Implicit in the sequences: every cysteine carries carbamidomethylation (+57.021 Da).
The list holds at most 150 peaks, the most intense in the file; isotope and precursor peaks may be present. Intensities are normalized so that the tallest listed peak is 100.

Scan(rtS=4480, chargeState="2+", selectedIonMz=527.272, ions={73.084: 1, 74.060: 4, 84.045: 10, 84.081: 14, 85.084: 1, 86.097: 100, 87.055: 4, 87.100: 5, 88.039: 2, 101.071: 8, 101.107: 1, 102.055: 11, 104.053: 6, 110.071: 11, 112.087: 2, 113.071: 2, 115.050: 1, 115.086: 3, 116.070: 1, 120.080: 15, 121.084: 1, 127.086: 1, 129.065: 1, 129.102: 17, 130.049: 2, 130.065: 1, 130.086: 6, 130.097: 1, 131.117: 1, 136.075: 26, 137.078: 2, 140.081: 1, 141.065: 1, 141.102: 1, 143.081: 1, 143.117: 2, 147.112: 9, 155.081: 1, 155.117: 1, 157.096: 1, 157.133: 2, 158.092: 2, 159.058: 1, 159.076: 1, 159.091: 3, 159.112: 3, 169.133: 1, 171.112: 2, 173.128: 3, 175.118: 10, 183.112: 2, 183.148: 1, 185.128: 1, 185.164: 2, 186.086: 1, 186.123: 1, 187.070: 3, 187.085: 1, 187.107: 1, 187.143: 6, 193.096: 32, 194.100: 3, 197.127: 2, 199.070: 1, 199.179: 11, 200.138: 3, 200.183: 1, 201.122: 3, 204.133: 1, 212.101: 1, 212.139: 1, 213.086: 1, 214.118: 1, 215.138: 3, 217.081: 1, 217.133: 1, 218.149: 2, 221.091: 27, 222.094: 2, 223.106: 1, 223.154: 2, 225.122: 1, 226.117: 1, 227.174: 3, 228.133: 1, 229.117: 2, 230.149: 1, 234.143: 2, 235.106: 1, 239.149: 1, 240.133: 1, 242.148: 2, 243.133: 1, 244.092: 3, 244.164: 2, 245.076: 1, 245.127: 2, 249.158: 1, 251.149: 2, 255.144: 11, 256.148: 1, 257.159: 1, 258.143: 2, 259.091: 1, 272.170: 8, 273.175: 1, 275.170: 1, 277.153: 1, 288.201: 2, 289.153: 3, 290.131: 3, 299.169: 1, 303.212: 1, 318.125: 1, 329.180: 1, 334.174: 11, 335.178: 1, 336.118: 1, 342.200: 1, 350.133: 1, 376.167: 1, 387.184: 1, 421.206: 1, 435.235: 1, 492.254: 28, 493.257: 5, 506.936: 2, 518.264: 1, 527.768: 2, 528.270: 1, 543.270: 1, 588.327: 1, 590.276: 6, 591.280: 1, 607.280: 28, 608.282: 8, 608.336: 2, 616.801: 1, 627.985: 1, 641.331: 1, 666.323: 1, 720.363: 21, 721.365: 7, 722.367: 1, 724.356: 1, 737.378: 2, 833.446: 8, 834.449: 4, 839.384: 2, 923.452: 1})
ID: GYLIDGYPR
Certainty: near certain
Modified residues: none; Elemental formula: C49H72N12O14; Share of listed intensity explained: 59%
Labelled peaks:
ion	m/z
imm L/I	86.10
imm L/I isotope	87.10
imm D	88.04
imm R-NH3	112.09
imm Y	136.08
imm Y isotope	137.08
y1-NH3	158.09
y1	175.12
a2	193.10
a2 isotope	194.10
int(LI-CO)	199.18
int(LI-CO) isotope	200.18
int(ID-CO)	201.12
b2	221.09
b2 isotope	222.09
int(LI)	227.17
int(ID)	229.12
int(YL-CO)	249.16
y2-NH3	255.14
y2-NH3 isotope	256.15
y2	272.17
y2 isotope	273.18
int(YL)	277.15
b3	334.17
b3 isotope	335.18
int(DGY)	336.12
int(LID)	342.20
y3	435.24
y4	492.25
y4 isotope	493.26
parent-H2O 2+	518.26
y5	607.28
y5 isotope	608.28
y6	720.36
y6 isotope	721.37
y6 2nd isotope	722.37
y7	833.45
y7 isotope	834.45

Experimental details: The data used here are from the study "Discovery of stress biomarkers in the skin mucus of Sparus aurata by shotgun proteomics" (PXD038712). Derived from Sparus aurata. The sample: material: skin mucus; treatment: hypoxia. The protease here was trypsin. The experiment used Q Exactive as its mass spectrometer.